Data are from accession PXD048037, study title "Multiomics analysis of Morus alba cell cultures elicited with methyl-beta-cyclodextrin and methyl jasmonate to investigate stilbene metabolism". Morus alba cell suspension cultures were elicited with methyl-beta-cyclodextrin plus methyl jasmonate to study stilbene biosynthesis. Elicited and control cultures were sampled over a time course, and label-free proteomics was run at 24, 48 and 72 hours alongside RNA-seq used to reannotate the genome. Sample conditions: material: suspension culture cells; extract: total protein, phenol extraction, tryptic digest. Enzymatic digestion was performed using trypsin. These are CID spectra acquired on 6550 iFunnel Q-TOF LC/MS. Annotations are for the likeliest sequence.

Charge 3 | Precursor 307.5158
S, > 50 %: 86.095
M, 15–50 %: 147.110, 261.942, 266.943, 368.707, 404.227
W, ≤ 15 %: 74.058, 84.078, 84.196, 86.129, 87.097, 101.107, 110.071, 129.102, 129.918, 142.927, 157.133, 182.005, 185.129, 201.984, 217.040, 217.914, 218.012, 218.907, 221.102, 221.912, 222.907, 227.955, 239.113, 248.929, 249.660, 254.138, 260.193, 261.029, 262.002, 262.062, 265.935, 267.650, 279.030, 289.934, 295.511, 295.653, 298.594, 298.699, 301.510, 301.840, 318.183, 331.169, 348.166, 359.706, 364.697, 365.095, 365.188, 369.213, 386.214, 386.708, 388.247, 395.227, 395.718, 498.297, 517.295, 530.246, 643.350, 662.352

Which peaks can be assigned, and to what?
147.11 y_1+ +K
74.06 y_1++
260.19 y_2+ +I
498.30 y_4+ +TH
249.66 y_4++
318.18 y_5++ +H
368.71 y_6++ +T
404.23 y_7++ +A
185.13 b_2+ +IA
331.17 b_6++
129.10 y_1-H2O+
359.71 y_6-H2O++
395.23 y_7-H2O++
395.72 y_7-NH3++
157.13 a_2+
301.51 precursor-H2O+++
301.84 precursor-NH3+++
221.10 int. TH-H2O
239.11 int. TH
86.10 Imm-L/I
101.11 Imm-K
110.07 Imm-H
87.10 Imm-L/I isotope

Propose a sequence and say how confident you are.
IATHTHIK
Probability correct: 0.99